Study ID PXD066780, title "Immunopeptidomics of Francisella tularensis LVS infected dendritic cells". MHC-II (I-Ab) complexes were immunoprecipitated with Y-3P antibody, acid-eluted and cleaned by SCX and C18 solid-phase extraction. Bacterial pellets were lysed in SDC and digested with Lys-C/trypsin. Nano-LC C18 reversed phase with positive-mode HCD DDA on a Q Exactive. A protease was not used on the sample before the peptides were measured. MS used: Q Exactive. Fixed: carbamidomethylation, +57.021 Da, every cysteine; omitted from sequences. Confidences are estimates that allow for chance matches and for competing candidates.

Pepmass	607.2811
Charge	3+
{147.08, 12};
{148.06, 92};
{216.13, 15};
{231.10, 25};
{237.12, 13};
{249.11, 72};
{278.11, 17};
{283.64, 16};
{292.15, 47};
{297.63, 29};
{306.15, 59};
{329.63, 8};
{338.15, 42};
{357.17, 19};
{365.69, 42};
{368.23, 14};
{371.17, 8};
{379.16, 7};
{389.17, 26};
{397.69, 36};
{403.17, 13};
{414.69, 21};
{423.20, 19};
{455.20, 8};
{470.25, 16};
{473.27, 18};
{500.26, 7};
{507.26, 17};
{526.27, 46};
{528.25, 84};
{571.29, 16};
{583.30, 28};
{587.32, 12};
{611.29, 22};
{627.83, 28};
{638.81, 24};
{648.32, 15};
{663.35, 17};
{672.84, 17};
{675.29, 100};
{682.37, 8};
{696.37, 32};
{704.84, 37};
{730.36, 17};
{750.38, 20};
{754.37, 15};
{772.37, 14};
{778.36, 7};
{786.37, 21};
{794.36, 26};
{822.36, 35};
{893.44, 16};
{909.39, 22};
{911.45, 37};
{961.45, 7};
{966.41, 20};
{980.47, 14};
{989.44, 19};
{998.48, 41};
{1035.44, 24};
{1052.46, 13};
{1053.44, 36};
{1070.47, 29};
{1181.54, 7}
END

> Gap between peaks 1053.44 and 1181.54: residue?
Peak-to-peak difference 128.10; matches lysine (K), residue mass 128.09.

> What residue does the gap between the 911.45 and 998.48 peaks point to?
Peak-to-peak difference 87.03; matches serine (S), residue mass 87.03.

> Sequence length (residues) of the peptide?
16 amino acid residues.

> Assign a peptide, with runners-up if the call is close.
AARDNM[+15.9949]FSGSKINYTE
Conf.: 99%

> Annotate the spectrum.
y1: 148.06
internal-SK: 216.13
y2-H2O: 231.10
y2: 249.11
internal-NY: 278.11
b6-NH3^2: 329.63
b6^2: 338.15
internal-NYT: 379.16
b7-NH3^2: 403.17
b8^2: 455.20
a5: 500.26
b5: 528.25
b6-CH4SO: 611.29
b12-H2O^2: 638.81
b6: 675.29
b13^2: 704.84
b14^2: 786.37
a7: 794.36
b7: 822.36
y8-H2O: 893.44
b8: 909.39
y8: 911.45
b9: 966.41
y9-H2O: 980.47
b10-CH4SO: 989.44
y9: 998.48
b10-H2O: 1035.44
b10: 1053.44
b11: 1181.54

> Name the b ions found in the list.
b5, b6, b7, b8, b9, b10, b11, b13 and b14.

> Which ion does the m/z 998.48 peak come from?
Assignment for m/z 998.48: y9, i.e. the last 9 residues (SGSKINYTE), charge 1+.

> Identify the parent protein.
Glucose-6-phosphate isomerase (Gpi, P06745, Mus musculus), residues 79 to 94 (other genes whose proteins hold it: 1).

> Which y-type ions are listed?
y1, y2, y8 and y9.